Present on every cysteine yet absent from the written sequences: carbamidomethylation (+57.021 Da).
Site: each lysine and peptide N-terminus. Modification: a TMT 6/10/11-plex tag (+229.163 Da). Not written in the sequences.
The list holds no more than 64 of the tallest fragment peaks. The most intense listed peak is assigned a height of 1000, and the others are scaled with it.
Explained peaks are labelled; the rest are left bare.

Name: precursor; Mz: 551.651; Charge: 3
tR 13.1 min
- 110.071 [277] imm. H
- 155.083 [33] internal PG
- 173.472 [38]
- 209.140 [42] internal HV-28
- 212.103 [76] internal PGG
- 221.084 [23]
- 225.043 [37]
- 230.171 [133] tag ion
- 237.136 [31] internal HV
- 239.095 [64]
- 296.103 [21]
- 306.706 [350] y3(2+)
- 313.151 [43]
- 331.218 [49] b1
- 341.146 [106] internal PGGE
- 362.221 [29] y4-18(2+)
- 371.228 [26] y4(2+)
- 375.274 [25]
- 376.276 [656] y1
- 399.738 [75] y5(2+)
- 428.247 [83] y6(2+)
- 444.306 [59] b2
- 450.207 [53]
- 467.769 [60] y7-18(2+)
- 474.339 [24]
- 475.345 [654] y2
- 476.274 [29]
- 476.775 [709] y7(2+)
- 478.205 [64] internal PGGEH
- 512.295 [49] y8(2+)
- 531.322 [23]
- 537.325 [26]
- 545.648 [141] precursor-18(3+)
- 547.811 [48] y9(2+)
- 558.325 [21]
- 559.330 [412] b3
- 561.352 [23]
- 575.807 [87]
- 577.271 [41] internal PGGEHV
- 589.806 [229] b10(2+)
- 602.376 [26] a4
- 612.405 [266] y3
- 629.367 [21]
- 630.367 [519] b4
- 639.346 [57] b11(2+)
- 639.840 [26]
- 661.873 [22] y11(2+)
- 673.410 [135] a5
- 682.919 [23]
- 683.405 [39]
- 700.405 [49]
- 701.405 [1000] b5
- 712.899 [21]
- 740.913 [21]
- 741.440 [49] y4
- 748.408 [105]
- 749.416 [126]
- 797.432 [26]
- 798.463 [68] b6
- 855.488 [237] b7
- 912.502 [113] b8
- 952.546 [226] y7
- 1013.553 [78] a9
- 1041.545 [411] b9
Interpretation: TLDAAPGGEHVK
Match confidence: near certain, 99%
Runners-up: n/a
Mods: only the fixed ones | Elemental formula: C67[13C]8H123N17[15N]2O22 | Monoisotopic mass: 1651.9299 Da | Matched intensity: 89% | Bonds covered: 11 of 11 | Protein: Pyruvate kinase (CHLRE_05g234700v5, A0A2K3DST4) | Protein positions: 374-385 | Taxon: Chlamydomonas reinhardtii | Neutral mass: 1651.931 Da | Order not fixed by the main ion series: none

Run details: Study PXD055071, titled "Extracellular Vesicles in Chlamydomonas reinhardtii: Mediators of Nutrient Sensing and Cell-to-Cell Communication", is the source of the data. Source species: Chlamydomonas reinhardtii. The sample: material: extracellular vesicles from culture medium. Digested with trypsin. The measurements used Orbitrap Fusion as the mass spectrometer and HCD for fragmentation.